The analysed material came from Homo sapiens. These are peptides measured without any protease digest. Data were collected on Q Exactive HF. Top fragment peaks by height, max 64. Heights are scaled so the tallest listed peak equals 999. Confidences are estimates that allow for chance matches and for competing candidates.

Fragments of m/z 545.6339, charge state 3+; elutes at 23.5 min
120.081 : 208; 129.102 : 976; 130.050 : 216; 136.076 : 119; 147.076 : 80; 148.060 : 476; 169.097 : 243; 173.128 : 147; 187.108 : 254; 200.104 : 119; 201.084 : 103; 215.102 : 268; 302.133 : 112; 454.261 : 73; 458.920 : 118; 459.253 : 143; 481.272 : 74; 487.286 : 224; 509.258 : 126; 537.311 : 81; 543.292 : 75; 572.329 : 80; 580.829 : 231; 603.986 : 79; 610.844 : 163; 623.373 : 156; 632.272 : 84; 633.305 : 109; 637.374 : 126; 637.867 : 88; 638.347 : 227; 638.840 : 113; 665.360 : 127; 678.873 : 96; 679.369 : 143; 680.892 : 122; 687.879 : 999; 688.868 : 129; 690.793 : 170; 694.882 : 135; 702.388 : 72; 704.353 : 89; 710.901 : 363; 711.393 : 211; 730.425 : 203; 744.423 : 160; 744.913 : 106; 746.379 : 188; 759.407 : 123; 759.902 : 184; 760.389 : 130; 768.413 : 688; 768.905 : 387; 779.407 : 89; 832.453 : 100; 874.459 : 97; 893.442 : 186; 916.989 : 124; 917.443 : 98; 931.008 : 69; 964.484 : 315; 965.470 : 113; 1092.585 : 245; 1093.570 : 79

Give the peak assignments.
* 120.081 = imm F
* 130.050 = y1-H2O
* 148.060 = y1
* 187.108 = a2
* 215.102 = b2
* 302.133 = b3
* 610.844 = y10++
* 678.873 = b12-H2O++
* 679.369 = b12-NH3++
* 687.879 = b12++
* 702.388 = y12-NH3++
* 710.901 = y12++
* 744.423 = b13++
* 746.379 = y6
* 759.407 = y13-H2O++
* 759.902 = y13-NH3++
* 768.413 = y13++
* 893.442 = y7
* 964.484 = y8
* 1092.585 = y9

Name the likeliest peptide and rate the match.
VDSLKKAFSRQNIE [0.99]